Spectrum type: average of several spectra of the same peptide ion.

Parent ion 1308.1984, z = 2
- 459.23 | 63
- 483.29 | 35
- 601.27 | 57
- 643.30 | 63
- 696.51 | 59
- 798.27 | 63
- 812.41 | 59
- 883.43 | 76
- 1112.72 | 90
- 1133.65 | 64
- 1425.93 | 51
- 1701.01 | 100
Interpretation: C(cam)ALQNAASVAGM(ox)VLTTQAIVVEKPK (60%) or something else (40%)
Peaks accounted for:
- 459.23 | 63 unknown
- 483.29 | 35 y4-H2O
- 601.27 | 57 unknown
- 643.30 | 63 unknown
- 696.51 | 59 unknown
- 798.27 | 63 unknown
- 812.41 | 59 y7
- 883.43 | 76 y8
- 1112.72 | 90 y10
- 1133.65 | 64 unknown
- 1425.93 | 51 y13
- 1701.01 | 100 y16

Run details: This sample is of Zea mays origin. The spectra were recorded with HCD fragmentation. Fragment tolerance: 0.5 m/z.